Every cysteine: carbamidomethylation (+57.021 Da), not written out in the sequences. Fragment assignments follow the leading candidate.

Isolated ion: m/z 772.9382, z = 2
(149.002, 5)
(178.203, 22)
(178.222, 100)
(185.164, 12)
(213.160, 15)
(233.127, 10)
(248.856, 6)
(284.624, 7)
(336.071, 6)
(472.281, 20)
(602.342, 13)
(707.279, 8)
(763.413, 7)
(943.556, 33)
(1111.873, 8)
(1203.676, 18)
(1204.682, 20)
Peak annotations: 943.556 y8, 472.281 y8++, 1203.676 y10, 602.342 y10++, 213.160 b2, 185.164 a2, 1204.682 y10 M+1
Sequence: VLEPYPSK[GG]LSGLK 0.60; else VLEPYPSKLSGLK[GG] 0.30
Positional isomers that this scan does not fully resolve.
Protein's organism: Homo sapiens
Neutral mass: 1543.862 Da

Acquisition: Origin (species): Homo sapiens. Sample details: strain: HEK293T; material: cells; genotype: mysterin RING finger and ATPase mutant (H4014N/K2426A/K2775A) overexpression; extract: K-ε-GG ubiquitin remnant peptide enrichment. The peptides come from proteins digested with trypsin. Spectra from Orbitrap Fusion Lumos, fragmentation method HCD.